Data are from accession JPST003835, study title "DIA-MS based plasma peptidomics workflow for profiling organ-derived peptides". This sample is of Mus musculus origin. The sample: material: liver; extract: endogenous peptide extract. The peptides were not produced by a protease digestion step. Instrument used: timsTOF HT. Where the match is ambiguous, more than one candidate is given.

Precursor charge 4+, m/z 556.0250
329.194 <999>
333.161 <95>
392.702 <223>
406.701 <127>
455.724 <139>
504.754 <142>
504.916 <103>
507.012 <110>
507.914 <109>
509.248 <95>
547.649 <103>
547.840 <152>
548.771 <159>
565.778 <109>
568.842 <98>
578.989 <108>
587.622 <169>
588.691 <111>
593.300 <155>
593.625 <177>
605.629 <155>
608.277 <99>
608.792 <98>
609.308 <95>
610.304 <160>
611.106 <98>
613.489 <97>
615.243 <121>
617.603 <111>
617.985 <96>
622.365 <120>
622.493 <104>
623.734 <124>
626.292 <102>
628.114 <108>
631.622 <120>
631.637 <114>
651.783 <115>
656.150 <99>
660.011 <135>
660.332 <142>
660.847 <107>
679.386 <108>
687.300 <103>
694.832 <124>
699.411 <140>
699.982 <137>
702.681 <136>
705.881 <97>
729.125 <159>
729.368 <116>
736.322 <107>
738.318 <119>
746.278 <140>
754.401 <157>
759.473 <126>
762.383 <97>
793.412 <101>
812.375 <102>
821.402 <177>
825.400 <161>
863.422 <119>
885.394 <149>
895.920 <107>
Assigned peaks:
y_3: 329.194
b_5 2+: 333.161
b_6 2+: 406.701
b_8 2+: 504.754
b_14 3+: 593.300
b_15 3+: 631.637
y_16 3+: 660.011
y_17 3+: 702.681
b_6: 812.375
Assignment: DQQHRFPVFM(+15.99)GRVYDPRG
Probability correct: 0.90
PTMs: oxidation on M10 | Elemental formula: C98H145N31O27S | Mass error: +2.8 ppm | Share of listed intensity explained: 23% | Backbone bonds with an ion: 7 of 17 | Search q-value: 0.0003 | Protein's organism: Mus musculus | Order not shown by the fragments: Q3-R5, P7-V8, F9-Y14, P16-G18